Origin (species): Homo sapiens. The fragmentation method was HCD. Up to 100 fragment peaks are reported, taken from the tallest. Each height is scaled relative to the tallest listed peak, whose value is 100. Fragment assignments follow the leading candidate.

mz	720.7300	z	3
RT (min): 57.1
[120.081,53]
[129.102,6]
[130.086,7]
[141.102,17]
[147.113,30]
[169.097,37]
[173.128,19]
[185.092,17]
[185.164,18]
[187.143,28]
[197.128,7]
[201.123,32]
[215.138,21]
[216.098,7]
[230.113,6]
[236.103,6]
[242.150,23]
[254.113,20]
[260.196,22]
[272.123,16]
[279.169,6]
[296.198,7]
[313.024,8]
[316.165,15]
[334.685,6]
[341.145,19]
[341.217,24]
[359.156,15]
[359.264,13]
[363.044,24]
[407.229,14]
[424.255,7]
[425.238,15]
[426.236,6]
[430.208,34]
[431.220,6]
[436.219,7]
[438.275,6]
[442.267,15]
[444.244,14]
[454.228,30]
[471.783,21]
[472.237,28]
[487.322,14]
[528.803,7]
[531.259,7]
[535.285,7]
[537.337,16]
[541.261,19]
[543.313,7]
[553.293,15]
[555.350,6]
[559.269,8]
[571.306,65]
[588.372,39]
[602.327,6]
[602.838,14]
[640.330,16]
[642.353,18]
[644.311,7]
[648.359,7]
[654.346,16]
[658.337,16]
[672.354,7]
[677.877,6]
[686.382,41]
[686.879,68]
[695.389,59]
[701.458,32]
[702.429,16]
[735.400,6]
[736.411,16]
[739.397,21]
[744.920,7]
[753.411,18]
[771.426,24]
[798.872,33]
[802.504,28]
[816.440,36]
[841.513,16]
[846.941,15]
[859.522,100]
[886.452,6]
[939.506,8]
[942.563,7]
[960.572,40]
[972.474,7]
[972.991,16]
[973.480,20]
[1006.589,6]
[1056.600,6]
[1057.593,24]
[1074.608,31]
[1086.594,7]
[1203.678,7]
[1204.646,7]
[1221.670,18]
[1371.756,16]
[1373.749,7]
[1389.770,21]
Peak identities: 147.113 y_1+, 260.196 y_2+, 359.264 y_3+, 487.322 y_4+, 588.372 y_5+, 701.458 y_6+, 802.504 y_7+, 859.522 y_8+, 960.572 y_9+, 1074.608 y_10+, 1221.670 y_11+, 1389.770 y_13+, 695.389 y_13++, 744.920 y_14++, 201.123 b_2+, 472.237 b_5+, 559.269 b_6+, 672.354 b_7+, 771.426 b_8+, 939.506 b_10+, 1086.594 b_11+, 129.102 y_1-H2O+, 130.086 y_1-NH3+, 841.513 y_8-H2O+, 942.563 y_9-H2O+, 471.783 y_9-H2O++, 1056.600 y_10-H2O+, 1057.593 y_10-NH3+, 528.803 y_10-H2O++, 1203.678 y_11-H2O+, 1204.646 y_11-NH3+, 602.838 y_11-NH3++, 1371.756 y_13-H2O+, 686.382 y_13-H2O++, 686.879 y_13-NH3++, 736.411 y_14-NH3++, 454.228 b_5-H2O+, 541.261 b_6-H2O+, 654.346 b_7-H2O+, 753.411 b_8-H2O+, 173.128 a_2+, 444.244 a_5+, 141.102 int. PA-CO, 169.097 int. PA, 185.092 int. SP, 187.143 int. TI-CO, 197.128 int. VP, 215.138 int. TI, 216.098 int. NT, 230.113 int. TQ, 254.113 int. SPS-H2O, 272.123 int. SPS, 316.165 int. PAF, 341.217 int. QVI, 359.156 int. SPSS, 430.208 int. PAFN, 442.267 int. ITQV, 571.306 int. PSSSIV, 120.081 imm F
Potential peptides:
1) LSPSSSIVPAFNTGTITQVIK | 99%
Chemical formula: C97H162N24O31 | Calculated mass: 2159.1838 Da | Precursor error: -7.2 ppm | Matched intensity: 73% | Backbone bonds with an ion: 16 of 20 | Source protein: AP-1 complex subunit gamma-1 (AP1G1, O43747) | Taxon: Homo sapiens | Neutral mass: 2159.168 Da